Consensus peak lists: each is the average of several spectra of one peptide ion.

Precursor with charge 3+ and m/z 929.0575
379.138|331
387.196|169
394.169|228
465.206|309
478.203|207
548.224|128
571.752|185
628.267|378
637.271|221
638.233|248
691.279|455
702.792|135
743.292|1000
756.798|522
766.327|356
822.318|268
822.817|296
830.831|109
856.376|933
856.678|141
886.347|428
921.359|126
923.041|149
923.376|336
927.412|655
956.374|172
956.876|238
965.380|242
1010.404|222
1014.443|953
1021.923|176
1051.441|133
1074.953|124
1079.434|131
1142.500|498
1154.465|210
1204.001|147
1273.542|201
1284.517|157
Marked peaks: 379.138: b3; 394.169: y3; 465.206: y4; 478.203: b4; 548.224: internal C[+57.0215]VC[+57.0215]K; 571.752: y10++; 628.267: y5; 637.271: y11++; 638.233: b5; 691.279: b12++; 702.792: y12++; 743.292: y6; 756.798: b13++; 766.327: b6; 822.318: b14++; 822.817: b14++ isotope; 856.376: y7; 886.347: b15++; 923.041: p-H2O+++; 923.376: p-NH3+++; 927.412: y8; 956.374: b17-H2O++; 956.876: b17-H2O++ isotope; 965.380: b17++; 1010.404: y18++; 1014.443: y9; 1021.923: b18++; 1051.441: b9; 1079.434: b19++; 1142.500: y10; 1154.465: y20++; 1204.001: y21++; 1273.542: y11
Possible peptides:
1) AFC[+57.0215]VC[+57.0215]KPGMSDQMMQSAIDYAC[+57.0215]SK, probability 0.99
Chemical formula: C114H181N31O38S6 | Bond coverage: 15 of 23 | Residues whose order the peaks leave open: A1-C3, P7-M9, S10-Q12, C22-K24

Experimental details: The sample was sourced from Zea mays. Precursors were fragmented using CID.